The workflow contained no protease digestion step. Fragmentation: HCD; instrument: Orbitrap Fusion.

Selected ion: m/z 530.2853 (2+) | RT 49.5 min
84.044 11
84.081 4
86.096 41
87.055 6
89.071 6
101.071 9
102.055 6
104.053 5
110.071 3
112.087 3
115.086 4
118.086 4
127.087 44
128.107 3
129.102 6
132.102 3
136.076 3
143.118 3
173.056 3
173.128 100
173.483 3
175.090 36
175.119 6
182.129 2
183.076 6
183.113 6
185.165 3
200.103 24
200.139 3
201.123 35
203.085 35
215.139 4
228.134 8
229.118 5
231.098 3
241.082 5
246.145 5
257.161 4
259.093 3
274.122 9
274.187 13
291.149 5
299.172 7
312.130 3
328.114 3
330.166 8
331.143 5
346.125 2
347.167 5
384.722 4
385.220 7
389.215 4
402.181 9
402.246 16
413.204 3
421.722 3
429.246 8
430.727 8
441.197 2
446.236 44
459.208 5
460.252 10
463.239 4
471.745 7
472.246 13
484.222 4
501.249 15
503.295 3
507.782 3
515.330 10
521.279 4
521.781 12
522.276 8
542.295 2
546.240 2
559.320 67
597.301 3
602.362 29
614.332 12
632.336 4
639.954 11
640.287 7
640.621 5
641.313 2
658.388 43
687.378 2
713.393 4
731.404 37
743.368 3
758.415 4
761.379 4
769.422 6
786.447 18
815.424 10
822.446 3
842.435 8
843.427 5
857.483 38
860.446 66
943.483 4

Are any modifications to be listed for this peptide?
No, there is none to report.

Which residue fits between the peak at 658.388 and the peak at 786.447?
The residue matching the gap of 128.059 is glutamine (Q), residue mass 128.059.

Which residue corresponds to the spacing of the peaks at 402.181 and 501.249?
The difference is 99.068, which corresponds to valine (V), residue mass 99.068.

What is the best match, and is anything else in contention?
AMAQVIGDRV
Confidence: secure

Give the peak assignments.
- 559.32: y5
- 446.24: y4
- 658.39: y6
- 86.10: immonium L/I
- 857.48: y8
- 175.09: a2
- 203.09: b2
- 200.10: int(AQ)
- 786.45: y7
- 501.25: b5
- 274.19: y2
- 614.33: b6
- 84.04: immonium Q-17
- 101.07: immonium Q
- 402.18: b4
- 274.12: b3
- 228.13: int(QV)
- 429.25: y8(2+)
- 299.17: int(AQV)
- 471.75: b9(2+)
- 769.42: y7-17
- 104.05: immonium M
- 331.14: int(MAQ)
- 257.16: y2-17
- 389.22: y3
- 118.09: y1
- 484.22: b5-17
- 521.28: precursor-18(2+)
- 384.72: y7-18(2+)
- 112.09: immonium R-17
- 200.14: int(QV-28)
- 597.30: b6-17
- 173.06: int(GD)
- 542.30: y5-17
Further peaks fit a co-eluting peptide: SLEESIRQV [z=2] - b2 201.12, y2 246.15, b3 330.17, y3 402.25, b4 459.21, y4 515.33, b5 546.24, y5 602.36, y6 731.40, b7 815.42, y7 860.45, b8 943.48